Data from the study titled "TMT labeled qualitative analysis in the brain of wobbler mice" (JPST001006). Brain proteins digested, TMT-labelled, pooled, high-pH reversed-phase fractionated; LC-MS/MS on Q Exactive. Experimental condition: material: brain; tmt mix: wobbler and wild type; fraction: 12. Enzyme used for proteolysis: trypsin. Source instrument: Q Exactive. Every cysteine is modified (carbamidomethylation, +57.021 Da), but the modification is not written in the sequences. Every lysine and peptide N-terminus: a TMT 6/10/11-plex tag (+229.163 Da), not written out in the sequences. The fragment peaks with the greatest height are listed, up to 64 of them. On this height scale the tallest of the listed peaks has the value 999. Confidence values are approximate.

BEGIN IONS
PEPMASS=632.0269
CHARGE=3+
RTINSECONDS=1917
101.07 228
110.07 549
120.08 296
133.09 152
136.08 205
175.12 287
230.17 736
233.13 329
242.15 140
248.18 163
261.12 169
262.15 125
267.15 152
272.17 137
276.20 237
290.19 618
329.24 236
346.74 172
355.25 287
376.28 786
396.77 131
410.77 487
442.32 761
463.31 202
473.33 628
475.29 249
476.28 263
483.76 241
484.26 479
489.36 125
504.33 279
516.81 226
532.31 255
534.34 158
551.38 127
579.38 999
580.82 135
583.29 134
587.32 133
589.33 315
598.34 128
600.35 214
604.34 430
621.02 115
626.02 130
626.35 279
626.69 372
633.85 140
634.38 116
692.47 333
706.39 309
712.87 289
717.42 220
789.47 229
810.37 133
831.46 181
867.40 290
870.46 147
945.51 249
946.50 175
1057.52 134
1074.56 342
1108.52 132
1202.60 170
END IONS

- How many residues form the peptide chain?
  Length: 14 residues.

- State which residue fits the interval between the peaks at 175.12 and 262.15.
  That is a gap of 87.03, so it matches serine (S) (residue mass 87.03).

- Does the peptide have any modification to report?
  No.

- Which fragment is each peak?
  175.12 (y1 +R), 262.15 (y2 +S), 476.28 (y4 +TI), 604.34 (y5 +Q), 717.42 (y6 +I), 831.46 (y7 +N), 945.51 (y8 +N), 1074.56 (y9 +E), 1202.60 (y10 +Q), 329.24 (b1 +V), 442.32 (b2 +L), 579.38 (b3 +H), 290.19 (b3++), 692.47 (b4 +L), 346.74 (b4++), 410.77 (b5++ +Q), 475.29 (b6++ +E), 532.31 (b7++ +N), 589.33 (b8++ +N), 587.32 (y5-NH3), 1057.52 (y9-NH3), 580.82 (b8-NH3++), 551.38 (a3), 626.02 (prec-H2O+++), 626.35 (prec-NH3+++), 242.15 (internal LQ), 101.07 (Q immonium), 110.07 (H immonium), 230.17 (whole tag), 626.69 (prec-NH3+++ 13C)

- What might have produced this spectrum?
  VLHLQENNIQTISR (very strong)

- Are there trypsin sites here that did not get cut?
  None present.

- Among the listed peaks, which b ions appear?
  b1, b2, b3, b4, b5, b6, b7 and b8.

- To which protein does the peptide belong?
  Leucine-rich repeat transmembrane protein FLRT2 (Flrt2, Q8BLU0), residues 113 to 126.

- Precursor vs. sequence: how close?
  The computed m/z is 632.0284; the error is therefore -2.4 ppm.